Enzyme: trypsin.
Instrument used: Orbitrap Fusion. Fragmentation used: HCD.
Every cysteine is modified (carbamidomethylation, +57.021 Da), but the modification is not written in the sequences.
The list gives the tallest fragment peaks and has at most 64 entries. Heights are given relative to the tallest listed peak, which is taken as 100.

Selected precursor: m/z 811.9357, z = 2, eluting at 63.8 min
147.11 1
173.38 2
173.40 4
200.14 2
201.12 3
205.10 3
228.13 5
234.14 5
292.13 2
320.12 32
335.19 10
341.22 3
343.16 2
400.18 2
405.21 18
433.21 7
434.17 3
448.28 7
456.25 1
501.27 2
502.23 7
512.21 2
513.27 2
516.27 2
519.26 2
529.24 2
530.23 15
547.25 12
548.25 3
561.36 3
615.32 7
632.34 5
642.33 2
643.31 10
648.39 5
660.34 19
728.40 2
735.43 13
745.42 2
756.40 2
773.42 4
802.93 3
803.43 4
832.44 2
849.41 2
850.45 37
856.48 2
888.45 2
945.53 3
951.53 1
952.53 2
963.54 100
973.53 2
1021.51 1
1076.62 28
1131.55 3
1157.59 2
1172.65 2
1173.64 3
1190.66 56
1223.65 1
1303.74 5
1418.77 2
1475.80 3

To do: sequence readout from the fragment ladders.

The 2+ precursor ion, m/z 811.9357, has neutral mass 1621.857 Da.

y series, read from the C-terminus, starting from water plus a proton (19.018):
y1 147.11: +128.09 = K
y2 234.14: +87.03 = S
y3 335.19: +101.05 = T
y4 448.28: +113.09 = L/I
y5 561.36: +113.08 = L/I
y6 648.39: +87.03 = S
y7 735.43: +87.04 = S
y8 850.45: +115.02 = D
y9 963.54: +113.09 = L/I
y10 1076.62: +113.08 = L/I
y11 1190.66: +114.04 = N
y12 1303.74: +113.08 = L/I
y13 1418.77: +115.03 = D
y14 1475.80: +57.03 = G
The whole peptide (MH+) lies 147.06 above the last y ion, matching F

b-ion series, N-terminus onward, starting at 1.007 (a proton):
b2 205.10: +204.09 = a gap that may be F + G (this step gives no order)
b3 320.12: +115.02 = D
b4 433.21: +113.09 = L/I
b5 547.25: +114.04 = N
b6 660.34: +113.09 = L/I
b7 773.42: +113.08 = L/I
b8 888.45: +115.03 = D

For the matched peptide, FGDINILDSSLLTSK, the calculated mass is 1621.856 Da. Telling L from I takes more than these masses.

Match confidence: 99%
Fragment ions:
147.11 y1
234.14 y2
335.19 y3
448.28 y4
561.36 y5
648.39 y6
735.43 y7
850.45 y8
963.54 y9
1076.62 y10
1190.66 y11
1303.74 y12
1418.77 y13
1475.80 y14
205.10 b2
320.12 b3
433.21 b4
547.25 b5
660.34 b6
773.42 b7
888.45 b8
832.44 y8-H2O
945.53 y9-H2O
1172.65 y11-H2O
1173.64 y11-NH3
529.24 b5-H2O
530.23 b5-NH3
642.33 b6-H2O
643.31 b6-NH3
756.40 b7-NH3
1157.59 b11-H2O
292.13 a3
405.21 a4
519.26 a5
632.34 a6
745.42 a7
802.93 precursor-H2O++
803.43 precursor-NH3++
200.14 IN-CO internal
201.12 SL internal
228.13 IN internal
341.22 INI internal
343.16 DIN internal
400.18 GDIN internal
456.25 DINI internal